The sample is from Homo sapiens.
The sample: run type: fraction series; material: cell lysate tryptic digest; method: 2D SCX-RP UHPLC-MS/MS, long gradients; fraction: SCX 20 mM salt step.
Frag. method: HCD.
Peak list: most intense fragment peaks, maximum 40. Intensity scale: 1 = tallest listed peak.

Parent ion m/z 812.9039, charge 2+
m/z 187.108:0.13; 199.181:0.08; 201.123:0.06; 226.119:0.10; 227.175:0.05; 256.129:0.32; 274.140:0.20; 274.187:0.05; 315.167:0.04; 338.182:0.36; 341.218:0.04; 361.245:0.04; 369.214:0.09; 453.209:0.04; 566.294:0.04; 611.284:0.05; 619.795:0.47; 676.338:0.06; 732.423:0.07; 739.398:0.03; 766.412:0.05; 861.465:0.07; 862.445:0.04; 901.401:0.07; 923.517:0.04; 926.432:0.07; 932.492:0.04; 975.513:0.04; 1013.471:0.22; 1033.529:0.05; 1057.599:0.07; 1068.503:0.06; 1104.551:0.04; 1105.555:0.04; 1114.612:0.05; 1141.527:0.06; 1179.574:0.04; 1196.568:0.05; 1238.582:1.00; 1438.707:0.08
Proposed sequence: SVSLPQSC[Carbamidomethyl]SILDYR 99%
Formula: C69H113N19O24S
Calculated monoisotopic mass: 1623.7927 Da
Protein match: Cytoplasmic dynein 2 heavy chain 1 (DYNC2H1, Q8NCM8)
Protein's organism: Homo sapiens
Measured neutral mass: 1623.793 Da
Stretches of unproven order: S1-V2, S9-I10, Y13-R14
Annotated peaks: y(10) = 1238.582, y(10)++ = 619.795, y(2) = 338.182, b(3)-H2O = 256.129, y(8) = 1013.471, b(3) = 274.140, b(2) = 187.108, int PQ = 226.119, b(4)-H2O = 369.214, int IL-CO = 199.181, y(12) = 1438.707, y(7) = 926.432, int SL = 201.123, y(11)++ = 676.338, y(9) = 1141.527, int IL = 227.175, y(6) = 766.412, y(10)-NH3++ = 611.284, y(4) = 566.294, y(3) = 453.209